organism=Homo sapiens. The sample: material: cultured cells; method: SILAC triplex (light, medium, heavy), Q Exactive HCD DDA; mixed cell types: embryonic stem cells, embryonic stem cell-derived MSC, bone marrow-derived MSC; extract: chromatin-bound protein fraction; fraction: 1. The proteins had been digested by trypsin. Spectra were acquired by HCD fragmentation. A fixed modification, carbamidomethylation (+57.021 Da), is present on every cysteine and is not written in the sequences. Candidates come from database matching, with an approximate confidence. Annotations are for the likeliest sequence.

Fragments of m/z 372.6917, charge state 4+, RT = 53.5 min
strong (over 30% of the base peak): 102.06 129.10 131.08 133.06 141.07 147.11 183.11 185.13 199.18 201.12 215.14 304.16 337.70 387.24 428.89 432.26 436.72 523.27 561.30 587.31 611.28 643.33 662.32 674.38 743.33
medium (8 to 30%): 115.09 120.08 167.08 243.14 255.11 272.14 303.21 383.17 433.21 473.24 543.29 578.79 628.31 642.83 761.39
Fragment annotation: 561.30 is y(4)+, 432.26 is y(3)+, 587.31 is y(9)++, 102.06 is immonium E, 662.32 is b(11)-H2O++, 674.38 is y(5)+, 337.70 is y(5)++, 643.33 is y(10)-NH3++ 13C, 147.11 is y(1)+, 129.10 is y(1)-H2O+, 642.83 is y(10)-NH3++, 543.29 is y(4)-H2O+, 303.21 is y(2)+
Sequence: ADQDRLDLEERK
How sure: high, 99%
Intensity explained: 37%; Cleavages seen: 6 of 11; Protein's organism: Homo sapiens; Neutral mass: 1486.738 Da; Order not fixed by the main ion series: A1-Q3, D4-D7